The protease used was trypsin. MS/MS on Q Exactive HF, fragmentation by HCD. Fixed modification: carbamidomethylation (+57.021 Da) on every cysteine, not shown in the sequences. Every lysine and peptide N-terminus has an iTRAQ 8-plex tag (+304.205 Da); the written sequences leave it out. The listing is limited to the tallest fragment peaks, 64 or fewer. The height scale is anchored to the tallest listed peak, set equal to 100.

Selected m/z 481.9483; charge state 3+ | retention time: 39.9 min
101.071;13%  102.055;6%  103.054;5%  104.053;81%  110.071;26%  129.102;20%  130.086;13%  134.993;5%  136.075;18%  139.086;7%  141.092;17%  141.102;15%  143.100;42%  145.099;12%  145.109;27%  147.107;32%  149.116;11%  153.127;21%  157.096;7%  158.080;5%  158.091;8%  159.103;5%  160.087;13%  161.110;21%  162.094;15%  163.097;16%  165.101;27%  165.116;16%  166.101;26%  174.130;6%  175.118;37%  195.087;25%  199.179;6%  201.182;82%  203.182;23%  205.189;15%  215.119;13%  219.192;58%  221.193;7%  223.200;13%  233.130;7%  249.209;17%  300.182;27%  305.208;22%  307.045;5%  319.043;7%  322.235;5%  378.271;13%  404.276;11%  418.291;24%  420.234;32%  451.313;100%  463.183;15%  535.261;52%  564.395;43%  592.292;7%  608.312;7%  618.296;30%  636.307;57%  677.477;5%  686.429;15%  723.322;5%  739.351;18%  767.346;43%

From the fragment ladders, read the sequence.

With m/z 481.9483 and charge 3+, the precursor has a neutral mass of 1442.823 Da.

Here is the y series, read from the C-terminus and starting from water plus a proton (19.018):
y1 451.313: +432.295 = K(+304.21)
y2 564.395: +113.082 = L/I
y3 677.477: +113.082 = L/I
Gap between the last y ion and the whole peptide (MH+): 766.35 = a gap (residues unknown)

b series, read from the N-terminus, beginning at a proton (1.007):
b1 420.234: +419.227 = D with the terminal +304.21
b2 535.261: +115.027 = D
b3 636.307: +101.046 = T
b4 767.346: +131.039 = M
From the final b ion to the whole peptide (MH+ minus water): 658.47 = a gap (residues unknown)

matched_peptide = DDTMLLK; calculated_mass = 1442.826 Da. The steps do not tell L from I, so the letters chosen there are not shown by the ladders.

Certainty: 0.99
Fragment assignments:
  104.053 imm(M)
  305.208 tag ion
  420.234 b1
  451.313 y1
  535.261 b2
  564.395 y2
  608.312 a3
  618.296 b3-H2O
  636.307 b3
  677.477 y3
  739.351 a4
  767.346 b4